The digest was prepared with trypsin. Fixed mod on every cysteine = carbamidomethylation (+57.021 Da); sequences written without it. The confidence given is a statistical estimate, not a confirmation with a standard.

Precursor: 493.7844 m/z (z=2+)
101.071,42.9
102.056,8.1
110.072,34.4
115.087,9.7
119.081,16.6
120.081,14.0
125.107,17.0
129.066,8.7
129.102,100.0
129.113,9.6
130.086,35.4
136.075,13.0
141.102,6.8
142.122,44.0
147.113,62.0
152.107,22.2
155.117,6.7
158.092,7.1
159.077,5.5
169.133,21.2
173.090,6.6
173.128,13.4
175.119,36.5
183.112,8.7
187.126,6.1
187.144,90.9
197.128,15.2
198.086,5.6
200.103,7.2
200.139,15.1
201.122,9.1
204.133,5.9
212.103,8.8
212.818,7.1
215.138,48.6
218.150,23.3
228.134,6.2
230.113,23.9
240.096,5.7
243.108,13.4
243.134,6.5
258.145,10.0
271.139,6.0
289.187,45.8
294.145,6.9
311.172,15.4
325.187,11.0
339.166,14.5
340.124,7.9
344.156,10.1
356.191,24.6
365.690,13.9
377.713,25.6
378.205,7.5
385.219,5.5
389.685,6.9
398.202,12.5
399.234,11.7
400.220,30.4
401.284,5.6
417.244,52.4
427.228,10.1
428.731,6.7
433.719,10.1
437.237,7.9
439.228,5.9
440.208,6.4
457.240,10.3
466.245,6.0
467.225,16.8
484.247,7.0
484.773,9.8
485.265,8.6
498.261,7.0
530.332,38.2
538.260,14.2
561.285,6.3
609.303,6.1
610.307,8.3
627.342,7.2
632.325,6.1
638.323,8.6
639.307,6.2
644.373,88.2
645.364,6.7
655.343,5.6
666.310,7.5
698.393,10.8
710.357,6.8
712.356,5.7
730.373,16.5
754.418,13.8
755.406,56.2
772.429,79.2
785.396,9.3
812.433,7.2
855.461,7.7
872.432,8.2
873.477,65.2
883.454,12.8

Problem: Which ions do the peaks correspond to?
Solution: [(147.113, "y1 +K"), (218.150, "y2 +A"), (289.187, "y3 +A"), (417.244, "y4 +Q"), (530.332, "y5 +I"), (644.373, "y6 +N"), (772.429, "y7 +Q"), (873.477, "y8 +T"), (215.138, "b2 +LT"), (457.240, "b4 +QN"), (129.102, "y1-H2O"), (130.086, "y1-NH3"), (200.139, "y2-H2O"), (201.122, "y2-NH3"), (399.234, "y4-H2O"), (400.220, "y4-NH3"), (627.342, "y6-NH3"), (755.406, "y7-NH3"), (378.205, "y7-NH3²⁺"), (855.461, "y8-H2O"), (428.731, "y8-NH3²⁺"), (197.128, "b2-H2O"), (325.187, "b3-H2O"), (439.228, "b4-H2O"), (187.144, "a2"), (200.103, "int QA"), (212.103, "int TQ-H2O"), (228.134, "int NI"), (230.113, "int TQ"), (243.108, "int QN"), (271.139, "int QAA"), (344.156, "int TQN"), (356.191, "int QNI"), (427.228, "int NIQA"), (101.071, "Imm-Q")]

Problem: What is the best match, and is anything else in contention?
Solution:
* LTQNIQAAK 0.99

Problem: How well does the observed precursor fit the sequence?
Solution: Error in ppm: -1.4 (calculated m/z 493.7851).

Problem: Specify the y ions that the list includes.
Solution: y1, y2, y3, y4, y5, y6, y7 and y8.

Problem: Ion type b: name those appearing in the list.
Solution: b2 and b4.